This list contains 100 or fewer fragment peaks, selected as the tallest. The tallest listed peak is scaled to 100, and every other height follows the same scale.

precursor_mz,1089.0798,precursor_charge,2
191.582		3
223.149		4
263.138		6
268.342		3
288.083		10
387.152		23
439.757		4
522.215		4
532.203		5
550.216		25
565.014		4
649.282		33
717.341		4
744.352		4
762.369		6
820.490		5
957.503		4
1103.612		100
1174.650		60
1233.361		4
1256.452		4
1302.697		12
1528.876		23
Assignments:
263.138  internal VY
288.083  b3
387.152  b4
532.203  b5-H2O
550.216  b5
649.282  b6
744.352  b7-H2O
762.369  b7
820.490  y7
1103.612  y10
1174.650  y11
1302.697  y12
1528.876  y14
Best hit: DGDVYVLLQAPGENGYLLLK
Conf.: 90%
PTMs: none | Formula: C100H157N23O31 | Calculated mass: 2176.1416 Da | Mass error: +1.6 ppm | Explained intensity: 89% | Bond coverage: 9 of 19 | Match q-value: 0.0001 | Protein match: Exo-alpha-sialidase (NVIE_022460, A0A060HTT7) | Residues: 341-360 | Taxon: Nitrososphaera viennensis | Neutral mass: 2176.145 Da | Order not fixed by the main ion series: D1-D3, P11-E13, N14-K20

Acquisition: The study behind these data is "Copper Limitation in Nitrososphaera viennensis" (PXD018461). This one is from Nitrososphaera viennensis EN76. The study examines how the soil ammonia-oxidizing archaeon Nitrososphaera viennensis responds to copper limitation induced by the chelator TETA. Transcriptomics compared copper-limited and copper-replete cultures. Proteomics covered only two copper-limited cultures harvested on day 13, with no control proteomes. The sample: strain: EN76; material: cells; treatment: copper limitation (TETA chelator); time: 13 days; extract: TRIzol protein extract. Digest: trypsin. Instrument = Q Exactive Plus. Fragment m/z values are singly charged equivalents where a charge could be assigned, and as recorded otherwise.